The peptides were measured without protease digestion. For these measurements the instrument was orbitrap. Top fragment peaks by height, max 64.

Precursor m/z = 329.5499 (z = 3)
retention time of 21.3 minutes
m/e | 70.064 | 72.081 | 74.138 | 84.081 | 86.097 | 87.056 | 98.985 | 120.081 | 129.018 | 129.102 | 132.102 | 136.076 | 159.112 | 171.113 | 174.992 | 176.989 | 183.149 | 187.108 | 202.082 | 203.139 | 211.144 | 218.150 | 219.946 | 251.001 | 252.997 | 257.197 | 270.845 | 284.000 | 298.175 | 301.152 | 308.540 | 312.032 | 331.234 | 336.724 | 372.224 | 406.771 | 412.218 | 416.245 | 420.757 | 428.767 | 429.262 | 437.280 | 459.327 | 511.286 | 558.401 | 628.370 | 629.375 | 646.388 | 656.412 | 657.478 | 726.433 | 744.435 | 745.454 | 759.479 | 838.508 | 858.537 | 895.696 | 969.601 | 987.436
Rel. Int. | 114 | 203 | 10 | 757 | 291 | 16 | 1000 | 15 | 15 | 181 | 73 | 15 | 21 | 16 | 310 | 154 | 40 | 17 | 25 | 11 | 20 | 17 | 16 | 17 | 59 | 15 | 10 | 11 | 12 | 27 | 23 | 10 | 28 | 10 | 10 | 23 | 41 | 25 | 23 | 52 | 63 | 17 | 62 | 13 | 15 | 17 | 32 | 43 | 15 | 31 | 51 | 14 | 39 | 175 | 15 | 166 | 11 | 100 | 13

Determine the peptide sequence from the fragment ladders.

The precursor, m/z 329.5499 with charge state 3+, has neutral mass 985.628 Da.

The y ladder begins at 19.018 (water plus a proton) and is read from the C-terminus:
y1 132.102: +113.084 = L/I
y2 203.139: +71.037 = A
y3 331.234: +128.095 = K
y4 459.327: +128.093 = K
y5 558.401: +99.074 = V
y7 759.479: +201.078 = perhaps N + S (order unknown)
y8 858.537: +99.058 = V
From the last y ion up to MH+: 128.10 = K

Combined: KV<gap 201.078>VKKAL. These steps give only the mass of each gap. Each L may be isoleucine.

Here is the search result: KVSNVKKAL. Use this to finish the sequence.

201.078 = SN (calculated 201.075)
Calculated mass 985.628 Da; observed 985.628 Da.

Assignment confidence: 99%
Peak identities: {"imm(K-NH3)": 84.081, "imm(L/I)": 86.097, "imm(V)": 72.081, "y7": 759.479, "y8": 858.537, "y1": 132.102, "y4": 459.327, "b4-NH3": 412.218, "y3": 331.234, "VSN internal": 301.152, "b2-NH3": 211.144, "imm(N)": 87.056, "b6": 656.412, "b8-NH3": 838.508, "y5": 558.401, "b5-NH3": 511.286, "b3-NH3": 298.175, "y2": 203.139, "y6²⁺": 336.724}